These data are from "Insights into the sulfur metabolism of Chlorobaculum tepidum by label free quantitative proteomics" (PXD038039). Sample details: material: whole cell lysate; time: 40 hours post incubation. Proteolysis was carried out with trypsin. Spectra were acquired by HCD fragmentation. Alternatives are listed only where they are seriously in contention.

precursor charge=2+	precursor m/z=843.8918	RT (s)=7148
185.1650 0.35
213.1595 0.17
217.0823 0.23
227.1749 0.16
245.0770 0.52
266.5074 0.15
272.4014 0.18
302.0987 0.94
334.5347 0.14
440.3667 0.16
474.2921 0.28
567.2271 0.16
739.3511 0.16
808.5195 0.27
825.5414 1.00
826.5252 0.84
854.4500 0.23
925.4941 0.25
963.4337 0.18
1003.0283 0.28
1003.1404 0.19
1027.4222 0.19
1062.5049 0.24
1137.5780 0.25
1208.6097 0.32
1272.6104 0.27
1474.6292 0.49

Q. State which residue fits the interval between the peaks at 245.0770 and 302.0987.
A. The peaks are 57.0217 apart, matching glycine (G) with residue mass 57.0215.

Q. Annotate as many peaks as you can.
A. 474.2921 y4, 854.4500 y7 +GHW, 925.4941 y8 +A, 1272.6104 y11 +AM(+15.99)E, 245.0770 b2 +DE, 302.0987 b3 +G, 1027.4222 b10, 1137.5780 y10-CH4SO, 1208.6097 y11-CH4SO, 217.0823 a2

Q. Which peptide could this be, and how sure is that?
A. DEGIAM(+15.99)EAGHWDLVK
Estimated confidence: 0.99

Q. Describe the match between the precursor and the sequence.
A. That is an error of -1.7 ppm, since the calculated m/z is 843.8932.